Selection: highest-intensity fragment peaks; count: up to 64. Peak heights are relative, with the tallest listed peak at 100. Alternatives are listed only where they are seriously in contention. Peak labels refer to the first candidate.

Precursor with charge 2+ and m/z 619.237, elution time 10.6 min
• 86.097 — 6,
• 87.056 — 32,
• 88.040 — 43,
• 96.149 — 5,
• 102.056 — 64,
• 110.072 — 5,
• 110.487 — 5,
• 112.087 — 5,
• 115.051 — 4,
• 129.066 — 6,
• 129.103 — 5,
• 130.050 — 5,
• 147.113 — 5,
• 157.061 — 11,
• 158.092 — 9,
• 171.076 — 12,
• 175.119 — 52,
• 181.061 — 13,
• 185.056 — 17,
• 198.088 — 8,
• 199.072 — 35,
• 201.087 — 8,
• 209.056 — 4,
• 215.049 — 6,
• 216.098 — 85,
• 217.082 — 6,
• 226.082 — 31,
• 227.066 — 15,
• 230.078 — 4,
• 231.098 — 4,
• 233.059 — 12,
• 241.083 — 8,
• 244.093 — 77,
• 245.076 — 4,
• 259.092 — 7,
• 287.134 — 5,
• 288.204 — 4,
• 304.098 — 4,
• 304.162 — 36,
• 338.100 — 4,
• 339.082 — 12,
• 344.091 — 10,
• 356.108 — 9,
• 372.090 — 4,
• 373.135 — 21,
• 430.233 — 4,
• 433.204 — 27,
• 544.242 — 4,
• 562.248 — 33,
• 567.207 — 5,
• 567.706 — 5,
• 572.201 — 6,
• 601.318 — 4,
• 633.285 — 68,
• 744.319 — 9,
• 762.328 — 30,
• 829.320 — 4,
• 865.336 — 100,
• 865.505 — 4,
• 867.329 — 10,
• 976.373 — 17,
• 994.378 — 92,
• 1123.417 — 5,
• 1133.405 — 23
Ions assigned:
175.119	y1
304.162	y2
433.204	y3
562.248	y4
633.285	y5
762.328	y6
865.336	y7
994.378	y8
1123.417	y9
244.093	b2
373.135	b3
158.092	y1-17
287.134	y2-17
544.242	y4-18
744.319	y6-18
976.373	y8-18
226.082	b2-18
227.066	b2-17
356.108	b3-17
87.056	a1
216.098	a2
201.087	internal EA
215.049	internal EC-18
231.098	internal EE-28
233.059	internal EC
241.083	internal EE-18
259.092	internal EE
304.098	internal CEA
102.056	imm E
112.087	imm R-17
Proposed sequence: NEECEAEEER (very high)
PTMs: none; Formula: C46H72N14O24S; Calculated monoisotopic mass: 1236.4565 Da; Matched intensity: 74%; Bonds covered: 9 of 9; Residues the ladder does not order: none

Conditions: For digestion, trypsin was used. MS2 fragmentation method: HCD.